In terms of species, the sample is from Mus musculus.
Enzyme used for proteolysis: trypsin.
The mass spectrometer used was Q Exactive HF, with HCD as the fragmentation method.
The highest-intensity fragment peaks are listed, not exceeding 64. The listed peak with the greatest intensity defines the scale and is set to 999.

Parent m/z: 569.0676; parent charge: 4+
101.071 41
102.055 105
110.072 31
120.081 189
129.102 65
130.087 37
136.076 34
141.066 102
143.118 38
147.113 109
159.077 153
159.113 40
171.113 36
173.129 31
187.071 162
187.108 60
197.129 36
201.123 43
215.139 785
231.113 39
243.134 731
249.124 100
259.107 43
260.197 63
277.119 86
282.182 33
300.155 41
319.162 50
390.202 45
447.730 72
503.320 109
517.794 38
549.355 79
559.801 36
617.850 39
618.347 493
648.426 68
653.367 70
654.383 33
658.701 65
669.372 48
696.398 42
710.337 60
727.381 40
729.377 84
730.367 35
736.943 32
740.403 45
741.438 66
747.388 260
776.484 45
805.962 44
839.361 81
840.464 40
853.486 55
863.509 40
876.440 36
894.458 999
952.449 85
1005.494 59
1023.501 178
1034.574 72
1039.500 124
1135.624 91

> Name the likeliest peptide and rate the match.
GELAAREIQAVTGNSQVFVRK (99%)

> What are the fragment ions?
  101.07 imm Q
  102.06 imm E
  120.08 imm F
  129.10 y1-H2O
  130.09 y1-NH3
  147.11 y1
  159.08 a2
  187.07 b2
  300.16 b3
  517.79 y9++
  549.36 y4
  559.80 y10-NH3++
  617.85 y11++
  648.43 y5
  653.37 y12++
  658.70 y18+++
  696.40 y19+++
  710.34 b7-NH3
  727.38 b7
  776.48 y6
  840.46 b8
  863.51 y7
  1034.57 y9
  1135.62 y10
Probable co-eluting peptide: LEFEDGSVLK, 2+, precursor 568.80. Ions: b2 243.13, y2 260.20, b3 390.20, y5 503.32, y6 618.35, y7 747.39, y8 894.46, y9 1023.50